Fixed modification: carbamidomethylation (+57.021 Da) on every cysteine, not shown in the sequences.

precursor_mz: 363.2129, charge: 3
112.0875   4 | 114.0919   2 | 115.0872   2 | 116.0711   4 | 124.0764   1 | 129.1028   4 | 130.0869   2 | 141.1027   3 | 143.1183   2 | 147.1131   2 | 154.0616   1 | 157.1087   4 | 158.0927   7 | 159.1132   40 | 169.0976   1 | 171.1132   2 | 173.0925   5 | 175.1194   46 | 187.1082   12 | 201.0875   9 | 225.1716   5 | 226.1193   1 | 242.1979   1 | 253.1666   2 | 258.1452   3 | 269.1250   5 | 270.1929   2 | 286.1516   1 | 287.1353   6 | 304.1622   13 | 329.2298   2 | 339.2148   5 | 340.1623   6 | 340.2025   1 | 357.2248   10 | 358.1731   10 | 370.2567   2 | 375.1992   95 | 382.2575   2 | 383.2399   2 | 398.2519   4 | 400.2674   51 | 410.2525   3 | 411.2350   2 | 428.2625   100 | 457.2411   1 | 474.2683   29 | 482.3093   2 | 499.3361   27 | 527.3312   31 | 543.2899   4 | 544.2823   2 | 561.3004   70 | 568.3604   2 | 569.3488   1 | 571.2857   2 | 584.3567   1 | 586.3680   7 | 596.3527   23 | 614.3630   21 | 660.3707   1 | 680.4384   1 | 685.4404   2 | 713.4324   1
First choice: RISAVSVAER
Match confidence: 0.70
Next best: RISAVSVAQ[Deamidated]R, probability 0.20
Different peptides fit this precursor.
Ions assigned (top candidate):
| m/z | ion |
|---|---|
| 112.0875 | imm. R-NH3 |
| 143.1183 | internal AV-CO |
| 157.1087 | y1-H2O+ |
| 158.0927 | y1-NH3+ |
| 159.1132 | internal VS-CO |
| 169.0976 | internal VS-H2O |
| 171.1132 | internal AV |
| 173.0925 | internal AE-CO |
| 175.1194 | y1+ |
| 187.1082 | internal VS |
| 201.0875 | internal AE |
| 242.1979 | a2+ |
| 253.1666 | b2-NH3+ |
| 258.1452 | internal SAV |
| 270.1929 | b2+ |
| 286.1516 | y2-H2O+ |
| 287.1353 | y2-NH3+ |
| 304.1622 | y2+ |
| 329.2298 | a3+ |
| 339.2148 | b3-H2O+ |
| 340.2025 | b3-NH3+ |
| 357.2248 | b3+ |
| 358.1731 | y3-NH3+ |
| 375.1992 | y3+ |
| 400.2674 | a4+ |
| 410.2525 | b4-H2O+ |
| 411.2350 | b4-NH3+ |
| 428.2625 | b4+ |
| 457.2411 | y4-NH3+ |
| 474.2683 | y4+ |
| 499.3361 | a5+ |
| 527.3312 | b5+ |
| 543.2899 | y5-H2O+ |
| 561.3004 | y5+ |
| 586.3680 | a6+ |
| 596.3527 | b6-H2O+ |
| 614.3630 | b6+ |
| 660.3707 | y6+ |
| 685.4404 | a7+ |
| 713.4324 | b7+ |

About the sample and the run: The sample derives from Homo sapiens. Recorded for this sample: strain: HEK293T; material: cells; method: Q Exactive, data-dependent MS/MS. The digesting enzyme was trypsin. Fragment ions were generated by HCD.